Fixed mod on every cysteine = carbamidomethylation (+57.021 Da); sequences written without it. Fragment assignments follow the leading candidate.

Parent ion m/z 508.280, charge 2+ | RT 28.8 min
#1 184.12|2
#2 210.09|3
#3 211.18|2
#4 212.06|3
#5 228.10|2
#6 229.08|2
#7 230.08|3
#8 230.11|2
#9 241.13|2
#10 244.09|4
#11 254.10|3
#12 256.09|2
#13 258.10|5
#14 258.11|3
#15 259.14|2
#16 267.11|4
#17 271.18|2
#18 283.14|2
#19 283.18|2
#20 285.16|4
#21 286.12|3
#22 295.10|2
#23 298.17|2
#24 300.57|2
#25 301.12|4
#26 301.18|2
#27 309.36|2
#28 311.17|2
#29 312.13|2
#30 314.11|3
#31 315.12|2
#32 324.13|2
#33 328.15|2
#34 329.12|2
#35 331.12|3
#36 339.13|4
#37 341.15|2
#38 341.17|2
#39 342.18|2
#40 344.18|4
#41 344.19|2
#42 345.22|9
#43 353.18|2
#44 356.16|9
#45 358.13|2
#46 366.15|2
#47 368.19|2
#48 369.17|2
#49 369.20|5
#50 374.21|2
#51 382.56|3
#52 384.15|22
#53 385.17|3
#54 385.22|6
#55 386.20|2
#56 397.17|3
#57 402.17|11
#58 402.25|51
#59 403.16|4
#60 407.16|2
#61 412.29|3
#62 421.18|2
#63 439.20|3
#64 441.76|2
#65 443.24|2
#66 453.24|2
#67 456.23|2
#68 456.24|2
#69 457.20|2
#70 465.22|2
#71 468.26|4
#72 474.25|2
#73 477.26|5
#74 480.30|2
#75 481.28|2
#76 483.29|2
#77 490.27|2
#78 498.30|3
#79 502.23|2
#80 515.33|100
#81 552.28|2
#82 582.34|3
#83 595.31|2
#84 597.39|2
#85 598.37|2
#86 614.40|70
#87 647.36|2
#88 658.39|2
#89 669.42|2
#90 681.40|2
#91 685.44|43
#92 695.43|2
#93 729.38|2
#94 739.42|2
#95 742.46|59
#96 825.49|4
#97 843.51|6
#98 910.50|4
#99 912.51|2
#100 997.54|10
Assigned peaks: y3 345.22, y4 402.25, y5 515.33, y6 614.40, y7 685.44, y8 742.46, y9 843.51, b4 331.12, b5 402.17, y2-NH3 271.18, y4-NH3 385.22, y5-NH3 498.30, y9-H2O 825.49, y10-H2O(2+) 441.76, b3-H2O 256.09, b5-H2O 384.15, int(TGA) 230.11
Top hit: DGTGAVIGGIR (0.99)
Theoretical neutral mass: 1014.5458 Da
Share of listed intensity explained: 65%
Cleavages seen: 7 of 10
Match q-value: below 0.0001
Organism: Caulobacter vibrioides
Order not fixed by the main ion series: D1-G2, G9-R11

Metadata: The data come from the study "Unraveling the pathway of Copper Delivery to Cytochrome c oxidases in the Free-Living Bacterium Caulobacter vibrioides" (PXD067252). In terms of species, the sample is from Caulobacter vibrioides NA1000. The sample: strain: NA1000; material: whole cells. The peptides result from digestion with trypsin. Note that the instrument was timsTOF Pro.